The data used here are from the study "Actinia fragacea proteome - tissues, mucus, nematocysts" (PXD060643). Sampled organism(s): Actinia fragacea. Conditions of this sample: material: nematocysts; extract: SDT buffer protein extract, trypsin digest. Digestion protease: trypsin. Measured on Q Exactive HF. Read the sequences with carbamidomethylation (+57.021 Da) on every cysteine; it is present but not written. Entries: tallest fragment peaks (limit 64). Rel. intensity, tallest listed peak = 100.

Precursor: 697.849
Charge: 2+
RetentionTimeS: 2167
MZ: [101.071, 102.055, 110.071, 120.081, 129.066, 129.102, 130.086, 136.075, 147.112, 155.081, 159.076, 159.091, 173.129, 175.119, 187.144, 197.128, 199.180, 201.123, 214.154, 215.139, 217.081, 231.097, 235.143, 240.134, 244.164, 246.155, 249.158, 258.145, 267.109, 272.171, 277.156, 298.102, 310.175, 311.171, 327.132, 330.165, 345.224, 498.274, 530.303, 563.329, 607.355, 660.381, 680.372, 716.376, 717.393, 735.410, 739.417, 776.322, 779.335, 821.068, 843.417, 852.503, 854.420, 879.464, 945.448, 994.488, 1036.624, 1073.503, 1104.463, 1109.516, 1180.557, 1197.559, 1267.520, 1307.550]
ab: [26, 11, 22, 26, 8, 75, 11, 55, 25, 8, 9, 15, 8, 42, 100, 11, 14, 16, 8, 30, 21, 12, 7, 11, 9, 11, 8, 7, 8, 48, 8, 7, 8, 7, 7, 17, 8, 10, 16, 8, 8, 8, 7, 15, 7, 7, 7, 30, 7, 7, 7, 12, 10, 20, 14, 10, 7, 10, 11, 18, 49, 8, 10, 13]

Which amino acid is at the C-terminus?
Arginine, written R.

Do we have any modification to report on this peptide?
No modification to report.

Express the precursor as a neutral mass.
That works out to 1393.683 Da: (m/z − 1.00728) × 2.

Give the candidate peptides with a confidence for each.
1. TIADDGSQYVVAR: 0.99

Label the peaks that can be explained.
101.071  imm. Q
136.075  imm. Y
175.119  y1
187.144  a2
197.128  b2-18
215.139  b2
246.155  y2
345.224  y3
607.355  y5
735.410  y6
879.464  y8
994.488  y9
1109.516  y10
1180.557  y11

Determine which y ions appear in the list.
y1, y2, y3, y5, y6, y8, y9, y10 and y11.

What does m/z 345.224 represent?
m/z 345.224 corresponds to y3, i.e. the last 3 residues (VAR), charge 1+.